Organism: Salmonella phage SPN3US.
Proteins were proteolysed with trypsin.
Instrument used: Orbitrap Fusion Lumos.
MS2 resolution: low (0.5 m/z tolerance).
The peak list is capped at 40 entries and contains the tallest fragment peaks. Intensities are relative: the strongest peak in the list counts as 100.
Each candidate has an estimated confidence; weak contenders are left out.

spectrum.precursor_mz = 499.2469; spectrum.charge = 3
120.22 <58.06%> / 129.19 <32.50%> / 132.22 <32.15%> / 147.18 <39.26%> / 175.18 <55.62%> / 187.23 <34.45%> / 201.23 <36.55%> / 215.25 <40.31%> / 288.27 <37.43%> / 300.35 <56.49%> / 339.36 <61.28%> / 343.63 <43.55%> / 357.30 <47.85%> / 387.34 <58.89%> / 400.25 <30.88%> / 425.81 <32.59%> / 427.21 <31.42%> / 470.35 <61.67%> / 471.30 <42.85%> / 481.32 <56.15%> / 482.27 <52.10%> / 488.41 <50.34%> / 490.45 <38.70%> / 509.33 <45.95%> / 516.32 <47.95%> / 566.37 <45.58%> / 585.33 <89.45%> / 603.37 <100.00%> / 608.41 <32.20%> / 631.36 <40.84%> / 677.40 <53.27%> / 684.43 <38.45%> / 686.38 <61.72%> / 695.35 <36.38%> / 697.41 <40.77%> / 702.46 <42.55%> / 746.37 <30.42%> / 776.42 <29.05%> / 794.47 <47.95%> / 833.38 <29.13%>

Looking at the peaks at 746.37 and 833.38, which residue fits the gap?
The residue mass of serine (S) is 87.03, which matches the gap of 87.01.

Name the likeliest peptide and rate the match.
VDLSTFSDDEVLR
Confidence: confident

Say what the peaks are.
120.22 -> immonium F; 175.18 -> y1; 187.23 -> a2; 215.25 -> b2; 288.27 -> y2; 387.34 -> y3; 516.32 -> y4 or b5; 631.36 -> y5; 746.37 -> y6; 833.38 -> y7

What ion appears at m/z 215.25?
Peak at m/z 215.25, assigned b2: the first 2 residues (VD), charge 1+.

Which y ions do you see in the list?
y1, y2, y3, y5, y6 and y7.

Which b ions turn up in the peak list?
b2.

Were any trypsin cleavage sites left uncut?
No missed cleavages.